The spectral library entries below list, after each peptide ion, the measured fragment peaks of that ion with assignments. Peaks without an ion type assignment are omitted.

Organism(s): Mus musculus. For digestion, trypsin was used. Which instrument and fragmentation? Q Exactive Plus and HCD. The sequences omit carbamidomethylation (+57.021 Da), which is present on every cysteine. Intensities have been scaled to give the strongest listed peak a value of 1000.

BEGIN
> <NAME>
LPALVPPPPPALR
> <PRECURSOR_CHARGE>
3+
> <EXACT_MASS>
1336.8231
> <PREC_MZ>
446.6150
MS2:
[158.092,13] y1-NH3
[167.118,17] internal-PP-CO
[169.097,131] internal-PA
[175.119,183] y1
[183.149,43] a2
[185.129,20] internal-AL
[195.112,38] internal-PP
[211.143,44] b2
[266.151,15] internal-PPA
[271.175,21] y2-NH3
[277.176,20] y5^2
[282.181,264] b3
[325.703,36] y6^2
[359.237,14] y3
[367.270,70] a4
[379.232,65] internal-PPAL
[381.249,309] internal-PALV
[395.264,169] b4
[439.266,50] y4-NH3
[456.292,559] y4
[466.339,159] a5
[478.300,62] internal-PALVP
[494.333,985] b5
[536.320,67] y5-NH3
[553.345,1000] y5
[563.390,45] a6
[591.385,434] b6
[633.371,53] y6-NH3
[650.397,537] y6
[688.432,38] b7
[747.444,97] y7
END
ID confidence: near certain, 98%

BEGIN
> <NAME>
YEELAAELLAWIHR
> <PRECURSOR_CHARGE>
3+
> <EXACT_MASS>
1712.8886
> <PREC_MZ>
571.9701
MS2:
[136.075,1000] immonium Y
[175.119,146] y1
[243.133,103] internal-EL
[259.090,72] internal-EE
[265.117,401] a2
[272.123,90] internal-AAE
[293.111,135] b2
[312.175,96] y2
[425.258,149] y3
[611.340,343] y4
[682.376,555] y5
[795.460,160] y6
[908.538,146] y7
[1108.632,93] y9
END
ID confidence: near certain, 99%

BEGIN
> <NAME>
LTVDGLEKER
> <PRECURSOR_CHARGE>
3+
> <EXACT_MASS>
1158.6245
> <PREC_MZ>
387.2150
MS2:
[84.045,102] immonium E-H2O
[84.081,190] immonium K-NH3
[86.097,1000] immonium L/I
[102.055,64] immonium E
[112.087,33] immonium R-NH3
[158.092,44] y1-NH3
[175.119,311] y1
[187.144,117] a2
[197.129,41] b2-H2O
[215.139,67] b2
[304.162,27] y2
[423.720,38] y7^2
[432.258,51] y3
[561.297,84] y4
[731.401,81] y6
[846.429,188] y7
END
ID confidence: near certain, 99%

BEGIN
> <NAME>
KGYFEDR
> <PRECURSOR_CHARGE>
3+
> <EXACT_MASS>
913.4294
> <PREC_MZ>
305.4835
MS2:
[84.045,142] immonium E-H2O
[84.081,401] immonium K-NH3
[101.108,40] a1
[102.055,178] immonium E
[112.087,30] immonium R-NH3
[120.081,1000] immonium F
[136.076,94] immonium Y
[158.092,78] y1-NH3
[168.113,22] b2-H2O
[169.097,37] b2-NH3
[175.119,236] y1
[186.123,36] b2
[273.119,45] y2-NH3
[290.145,245] y2
[321.191,28] a3
[332.157,49] b3-NH3
[349.187,169] b3
[401.178,207] y3-H2O
[419.188,151] y3
[468.260,22] a4
[496.255,63] b4
END
ID confidence: near certain, 99%